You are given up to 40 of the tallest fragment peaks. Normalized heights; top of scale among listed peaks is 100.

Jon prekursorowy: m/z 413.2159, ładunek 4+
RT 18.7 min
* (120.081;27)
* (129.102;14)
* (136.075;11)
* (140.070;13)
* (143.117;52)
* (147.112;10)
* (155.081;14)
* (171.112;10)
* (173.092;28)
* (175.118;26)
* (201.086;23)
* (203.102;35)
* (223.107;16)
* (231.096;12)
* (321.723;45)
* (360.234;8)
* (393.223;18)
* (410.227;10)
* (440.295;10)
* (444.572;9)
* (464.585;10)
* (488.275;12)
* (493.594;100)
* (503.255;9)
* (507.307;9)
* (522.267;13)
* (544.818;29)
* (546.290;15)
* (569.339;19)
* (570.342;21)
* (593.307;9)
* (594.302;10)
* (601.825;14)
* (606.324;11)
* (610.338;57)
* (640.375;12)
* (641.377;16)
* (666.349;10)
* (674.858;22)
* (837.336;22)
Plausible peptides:
#1 TEAEMLRTPNFGRK, probability 0.99
Mods: none; Molecular formula: C70H116N22O22S; Cleavages seen: 9 of 13; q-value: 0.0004; Protein's organism: Caulobacter vibrioides; Measured neutral mass: 1648.834 Da
Assigned peaks:
- 147.11: y1 +K
- 360.23: y3 +GR
- 507.31: y4 +F
- 410.23: y7++ +TPN
- 488.28: y8++ +R
- 544.82: y9++ +L
- 610.34: y10++ +M
- 674.86: y11++ +E
- 231.10: b2 +TE
- 129.10: y1-H2O
- 601.83: y10-NH3++
- 666.35: y11-NH3++
- 203.10: a2
- 120.08: F immonium

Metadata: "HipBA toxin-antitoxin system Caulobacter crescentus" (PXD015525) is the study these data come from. The sample was sourced from Caulobacter vibrioides NA1000. Digestion enzyme: trypsin. These are HCD spectra acquired on Q Exactive.